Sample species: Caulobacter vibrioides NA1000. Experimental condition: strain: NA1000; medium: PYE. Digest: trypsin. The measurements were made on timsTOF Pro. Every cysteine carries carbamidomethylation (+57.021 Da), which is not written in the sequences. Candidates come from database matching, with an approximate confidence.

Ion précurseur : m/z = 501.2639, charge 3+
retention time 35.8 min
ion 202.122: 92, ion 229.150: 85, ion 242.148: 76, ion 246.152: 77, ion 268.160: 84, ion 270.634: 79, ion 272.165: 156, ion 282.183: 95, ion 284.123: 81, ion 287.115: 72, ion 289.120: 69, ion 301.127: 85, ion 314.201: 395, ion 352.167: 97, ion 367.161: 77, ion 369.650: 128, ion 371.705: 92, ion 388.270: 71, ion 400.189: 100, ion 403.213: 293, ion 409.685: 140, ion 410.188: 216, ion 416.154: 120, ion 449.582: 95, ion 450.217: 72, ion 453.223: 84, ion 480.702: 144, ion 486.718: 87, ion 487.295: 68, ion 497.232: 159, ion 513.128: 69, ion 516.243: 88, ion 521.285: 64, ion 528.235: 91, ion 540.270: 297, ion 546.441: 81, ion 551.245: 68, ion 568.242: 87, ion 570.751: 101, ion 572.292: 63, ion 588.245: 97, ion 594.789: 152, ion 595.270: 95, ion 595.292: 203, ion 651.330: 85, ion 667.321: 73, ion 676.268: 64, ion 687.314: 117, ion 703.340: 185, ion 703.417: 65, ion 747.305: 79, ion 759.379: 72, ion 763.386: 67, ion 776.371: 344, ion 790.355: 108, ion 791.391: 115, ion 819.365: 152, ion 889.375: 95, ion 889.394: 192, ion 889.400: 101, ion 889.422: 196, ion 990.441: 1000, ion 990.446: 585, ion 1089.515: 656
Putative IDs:
* SLIVVTADYHMPR | very high
Modified residues: none
Theoretical neutral mass: 1500.7759 Da
Error: -4.0 ppm
Cleavages seen: 9 of 12
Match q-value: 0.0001
Protein match: YdcF-like family protein (CCNA_02301, A0A0H3C9H1)
Residues: 122-134
Species: Caulobacter vibrioides
Neutral mass: 1500.770 Da
Order not fixed by the main ion series: S1-L2, M11-R13
Fragment ions: 403.213 = y3; 540.270 = y4; 270.634 = y4 2+; 703.340 = y5; 352.167 = y5 2+; 409.685 = y6 2+; 889.400 = y7; 990.446 = y8; 1089.515 = y9; 594.789 = y10 2+; 651.330 = y11 2+; 486.718 = y8-H2O 2+; 416.154 = internal DYH; 595.292 = y10 2+ 13C